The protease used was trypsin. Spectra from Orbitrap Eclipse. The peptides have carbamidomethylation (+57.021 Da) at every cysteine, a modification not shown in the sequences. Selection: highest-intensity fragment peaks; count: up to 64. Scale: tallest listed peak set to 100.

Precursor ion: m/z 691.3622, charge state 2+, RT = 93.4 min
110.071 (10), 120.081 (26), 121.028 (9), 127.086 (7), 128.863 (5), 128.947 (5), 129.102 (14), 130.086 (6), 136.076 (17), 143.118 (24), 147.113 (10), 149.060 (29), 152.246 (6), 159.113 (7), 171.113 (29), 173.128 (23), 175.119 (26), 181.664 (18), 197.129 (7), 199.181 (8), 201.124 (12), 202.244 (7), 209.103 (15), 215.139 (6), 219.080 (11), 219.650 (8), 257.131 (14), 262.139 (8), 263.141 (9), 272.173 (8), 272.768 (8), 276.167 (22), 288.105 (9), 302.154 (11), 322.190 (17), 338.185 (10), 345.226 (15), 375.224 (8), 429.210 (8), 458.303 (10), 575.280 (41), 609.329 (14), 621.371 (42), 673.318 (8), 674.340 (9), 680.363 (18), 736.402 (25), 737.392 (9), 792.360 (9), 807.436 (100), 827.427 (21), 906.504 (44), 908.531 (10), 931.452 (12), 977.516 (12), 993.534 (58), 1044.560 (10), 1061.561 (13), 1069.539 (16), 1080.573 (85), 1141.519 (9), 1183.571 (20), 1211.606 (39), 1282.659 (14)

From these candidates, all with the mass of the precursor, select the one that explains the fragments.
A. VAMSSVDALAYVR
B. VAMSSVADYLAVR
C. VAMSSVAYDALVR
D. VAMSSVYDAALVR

(B)
Matching b and y ions: 11 for A, 14 for B, 12 for C and 11 for D.

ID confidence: near certain, 99%
Annotation: imm(Y) (136.076); a2 (143.118); b2 (171.113); y1 (175.119); internal MS (219.080); b3 (302.154); y3 (345.226); y4 (458.303); b6 (575.280); y5 (621.371); y6 (736.402); y7 (807.436); y8 (906.504); y9 (993.534); y10 (1080.573); y11 (1211.606); y12 (1282.659)
Probable co-eluting peptide: SLNNQFASFIDK, 2+, precursor 692.35. Ions: y1 (147.113); b2 (201.124); y2 (262.139); y3 (375.224); b4 (429.210); y6 (680.363); y7 (827.427); y10 (1183.571)